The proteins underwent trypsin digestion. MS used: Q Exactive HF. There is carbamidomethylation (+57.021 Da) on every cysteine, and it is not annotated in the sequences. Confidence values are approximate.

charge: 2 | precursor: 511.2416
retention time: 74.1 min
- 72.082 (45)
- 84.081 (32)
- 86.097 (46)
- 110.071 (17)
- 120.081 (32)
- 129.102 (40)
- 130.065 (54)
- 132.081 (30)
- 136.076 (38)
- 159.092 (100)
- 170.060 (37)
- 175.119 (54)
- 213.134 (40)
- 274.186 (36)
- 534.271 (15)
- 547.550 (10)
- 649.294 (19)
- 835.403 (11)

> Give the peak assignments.
| m/z | ion |
|---|---|
| 175.119 | y1 |
| 274.186 | y2 |
| 534.271 | y4 |
| 649.294 | y5 |
| 835.403 | y7 |
| 72.082 | Imm-V |
| 159.092 | Imm-W |

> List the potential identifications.
WSVDEMVR
Confidence in the match: 99%
Runners-up: -

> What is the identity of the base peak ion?
That peak, m/z 159.092, is Imm-W: the immonium ion of tryptophan.

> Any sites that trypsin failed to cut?
Missed cleavages: none.

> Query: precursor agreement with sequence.
Calculation gives m/z 511.2422, hence an error of -1.2 ppm.